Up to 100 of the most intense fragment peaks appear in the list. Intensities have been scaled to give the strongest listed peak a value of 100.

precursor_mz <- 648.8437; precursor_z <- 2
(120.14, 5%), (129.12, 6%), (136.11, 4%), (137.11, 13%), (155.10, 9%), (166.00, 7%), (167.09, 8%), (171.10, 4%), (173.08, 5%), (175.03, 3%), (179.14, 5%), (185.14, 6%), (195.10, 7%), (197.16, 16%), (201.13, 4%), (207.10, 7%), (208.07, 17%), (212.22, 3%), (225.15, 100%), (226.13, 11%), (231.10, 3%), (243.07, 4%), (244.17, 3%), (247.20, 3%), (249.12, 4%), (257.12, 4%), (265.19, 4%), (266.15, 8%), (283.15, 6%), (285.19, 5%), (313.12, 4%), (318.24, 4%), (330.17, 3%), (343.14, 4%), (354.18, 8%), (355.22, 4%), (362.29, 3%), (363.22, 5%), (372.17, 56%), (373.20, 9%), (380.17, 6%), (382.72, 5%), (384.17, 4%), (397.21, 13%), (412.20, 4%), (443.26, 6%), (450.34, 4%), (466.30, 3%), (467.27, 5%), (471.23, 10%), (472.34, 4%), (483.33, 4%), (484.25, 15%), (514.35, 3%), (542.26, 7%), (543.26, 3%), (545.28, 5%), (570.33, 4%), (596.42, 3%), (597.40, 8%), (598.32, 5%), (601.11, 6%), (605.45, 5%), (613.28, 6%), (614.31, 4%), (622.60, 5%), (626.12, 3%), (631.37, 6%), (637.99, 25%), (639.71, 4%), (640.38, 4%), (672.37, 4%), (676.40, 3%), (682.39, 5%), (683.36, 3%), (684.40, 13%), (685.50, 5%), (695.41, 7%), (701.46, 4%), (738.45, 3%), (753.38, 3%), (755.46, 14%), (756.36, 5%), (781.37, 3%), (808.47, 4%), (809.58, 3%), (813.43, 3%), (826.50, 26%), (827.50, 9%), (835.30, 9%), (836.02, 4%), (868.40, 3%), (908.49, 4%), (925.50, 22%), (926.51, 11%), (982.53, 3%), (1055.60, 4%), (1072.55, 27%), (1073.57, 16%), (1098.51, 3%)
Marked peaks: 120.14: immonium F; 137.11: y1-H2O; 155.10: y1; 197.16: a2; 207.10: b2-H2O; 208.07: b2-NH3; 225.15: b2; 265.19: y2-H2O; 266.15: y2-NH3; 283.15: y2; 354.18: b3-H2O; 372.17: b3; 373.20: b3 isotope; 380.17: y3-NH3; 397.21: y3; 443.26: a4; 467.27: y4-NH3; 471.23: b4; 472.34: b4 isotope; 484.25: y4; 514.35: a5; 542.26: b5; 543.26: b5 isotope; 597.40: y5; 613.28: b6; 672.37: a7; 682.39: b7-H2O; 684.40: y6; 685.50: y6 isotope; 755.46: y7; 756.36: y7 isotope; 808.47: y8-H2O; 813.43: b8; 826.50: y8; 827.50: y8 isotope; 908.49: y9-NH3; 925.50: y9; 926.51: y9 isotope; 1055.60: y10-NH3; 1072.55: y10; 1073.57: y10 isotope
Plausible peptides:
* SHFVAASLSNQK[+8.0142] 0.99
Modifications: a heavy SILAC label on K12; Chemical formula: C50[13C]6H89N15[15N]2O18; Theoretical neutral mass: 1295.6713 Da; Error: +1.2 ppm; Bonds covered: 10 of 11; Taxon: Homo sapiens

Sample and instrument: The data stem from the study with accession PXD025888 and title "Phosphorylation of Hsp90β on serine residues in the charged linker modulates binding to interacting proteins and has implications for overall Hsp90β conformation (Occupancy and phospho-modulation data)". Source organism: Homo sapiens. The mass spectrometer was Orbitrap Fusion. Low-resolution MS/MS; allow 0.5 m/z on fragment masses.